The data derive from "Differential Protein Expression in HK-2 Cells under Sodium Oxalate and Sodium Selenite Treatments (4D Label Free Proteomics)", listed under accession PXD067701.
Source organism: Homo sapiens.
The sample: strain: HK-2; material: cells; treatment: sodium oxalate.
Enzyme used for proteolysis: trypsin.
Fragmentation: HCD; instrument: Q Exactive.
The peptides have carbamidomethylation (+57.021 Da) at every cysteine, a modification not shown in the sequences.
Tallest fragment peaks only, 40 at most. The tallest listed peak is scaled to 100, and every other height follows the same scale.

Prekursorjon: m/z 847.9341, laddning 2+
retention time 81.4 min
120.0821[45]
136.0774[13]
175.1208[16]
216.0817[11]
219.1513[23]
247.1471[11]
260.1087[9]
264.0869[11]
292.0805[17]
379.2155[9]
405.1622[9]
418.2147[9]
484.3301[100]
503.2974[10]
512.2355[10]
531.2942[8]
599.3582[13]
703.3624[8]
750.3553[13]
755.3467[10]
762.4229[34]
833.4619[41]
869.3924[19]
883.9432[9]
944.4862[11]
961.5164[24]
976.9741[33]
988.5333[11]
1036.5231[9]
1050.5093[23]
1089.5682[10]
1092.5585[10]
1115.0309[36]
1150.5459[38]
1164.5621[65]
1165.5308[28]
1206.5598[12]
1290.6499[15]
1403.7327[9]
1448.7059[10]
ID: FVGNLPADITEDEFK (0.35); or another sequence or form (0.65)
Neutral mass: 1693.854 Da
Labelled peaks: 1164.5621 is y10; 1448.7059 is y13 +GNL; 247.1471 is b2 +FV; 418.2147 is b4 +GN; 531.2942 is b5 +L; 219.1513 is a2; 120.0821 is Imm-F